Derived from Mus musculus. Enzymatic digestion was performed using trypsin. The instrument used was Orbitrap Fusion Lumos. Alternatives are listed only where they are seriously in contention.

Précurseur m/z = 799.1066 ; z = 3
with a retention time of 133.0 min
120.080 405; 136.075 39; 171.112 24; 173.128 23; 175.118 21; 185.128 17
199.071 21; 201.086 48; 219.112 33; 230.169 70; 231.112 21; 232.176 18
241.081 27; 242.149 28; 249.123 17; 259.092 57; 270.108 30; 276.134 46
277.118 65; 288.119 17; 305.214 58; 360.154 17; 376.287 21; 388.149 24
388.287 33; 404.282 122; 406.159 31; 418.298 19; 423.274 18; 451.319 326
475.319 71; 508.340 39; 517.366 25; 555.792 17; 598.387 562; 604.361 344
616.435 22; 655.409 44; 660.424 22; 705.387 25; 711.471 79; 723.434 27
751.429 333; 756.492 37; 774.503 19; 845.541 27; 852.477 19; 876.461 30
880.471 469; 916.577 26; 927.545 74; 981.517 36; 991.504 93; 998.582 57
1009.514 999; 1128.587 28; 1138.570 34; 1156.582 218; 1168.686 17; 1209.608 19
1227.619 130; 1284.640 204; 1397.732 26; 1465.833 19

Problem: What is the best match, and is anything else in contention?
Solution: (+304.21)-VAEFEEFAGLAESIFK(+304.21) - very strong

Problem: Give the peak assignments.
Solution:
m/z 451.319: y1
m/z 598.387: y2
m/z 711.471: y3
m/z 927.545: y5
m/z 998.582: y6
m/z 1168.686: y8
m/z 404.282: b1
m/z 475.319: b2
m/z 604.361: b3
m/z 751.429: b4
m/z 880.471: b5
m/z 1009.514: b6
m/z 1156.582: b7
m/z 1227.619: b8
m/z 1284.640: b9
m/z 1397.732: b10
m/z 991.504: b6-H2O
m/z 1138.570: b7-H2O
m/z 1209.608: b8-H2O
m/z 376.287: a1
m/z 723.434: a4
m/z 852.477: a5
m/z 981.517: a6
m/z 1128.587: a7
m/z 171.112: int GL
m/z 185.128: int LA
m/z 201.086: int AE
m/z 219.112: int FA
m/z 241.081: int EE-H2O
m/z 242.149: int AGL
m/z 249.123: int EF-CO
m/z 259.092: int EE
m/z 270.108: int AES-H2O
m/z 276.134: int FAG
m/z 277.118: int EF
m/z 288.119: int AES
m/z 388.149: int EFE-H2O
m/z 406.159: int EFE
m/z 120.080: F immonium
m/z 305.214: intact tag